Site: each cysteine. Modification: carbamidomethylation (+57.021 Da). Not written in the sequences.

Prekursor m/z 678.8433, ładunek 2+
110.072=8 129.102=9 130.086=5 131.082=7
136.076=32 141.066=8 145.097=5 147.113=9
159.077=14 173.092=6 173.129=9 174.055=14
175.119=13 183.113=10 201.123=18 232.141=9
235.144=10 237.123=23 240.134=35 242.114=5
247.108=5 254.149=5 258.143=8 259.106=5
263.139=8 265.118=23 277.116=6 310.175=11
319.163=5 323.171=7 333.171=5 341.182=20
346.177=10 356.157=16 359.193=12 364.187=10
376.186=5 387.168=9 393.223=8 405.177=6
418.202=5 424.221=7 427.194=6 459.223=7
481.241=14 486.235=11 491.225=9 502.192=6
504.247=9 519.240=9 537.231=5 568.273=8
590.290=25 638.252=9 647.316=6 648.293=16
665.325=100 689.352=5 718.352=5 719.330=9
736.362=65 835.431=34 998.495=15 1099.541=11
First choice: GTVTYVAPSGNYK [99%]
Modifications: none
Molecular formula: C61H93N15O20
Calculated mass: 1355.6721 Da
Mass error: -0.1 ppm
Bonds covered: 11 of 12
Measured neutral mass: 1355.672 Da
Residues the ladder does not order: G1-T2
What each peak is: y1-H2O 129.102 | y1-NH3 130.086 | a2 131.082 | immonium Y 136.076 | b2-H2O 141.066 | y1 147.113 | b2 159.077 | internal TV-CO 173.129 | internal TV-H2O 183.113 | internal TV 201.123 | internal YV-CO 235.144 | internal TY-CO 237.123 | b3-H2O 240.134 | internal PSG 242.114 | internal TY-H2O 247.108 | b3 258.143 | internal SGN 259.106 | internal YV 263.139 | internal TY 265.118 | y2 310.175 | b4-H2O 341.182 | internal VTY-H2O 346.177 | internal PSGN 356.157 | b4 359.193 | internal VTY 364.187 | y3 424.221 | y4 481.241 | b5-H2O 504.247 | y5 568.273 | y6-H2O 647.316 | y6-NH3 648.293 | y6 665.325 | y7-H2O 718.352 | y7-NH3 719.330 | y7 736.362 | y8 835.431 | y9 998.495 | y10 1099.541

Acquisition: Species in the dataset: Spodoptera frugiperda and Trichoplusia ni. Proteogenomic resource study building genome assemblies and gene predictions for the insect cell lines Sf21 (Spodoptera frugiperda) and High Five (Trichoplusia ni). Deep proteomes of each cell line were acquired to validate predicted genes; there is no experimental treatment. Proteins were digested with trypsin. Fragment m/z values are singly charged equivalents where a charge could be assigned, and as recorded otherwise.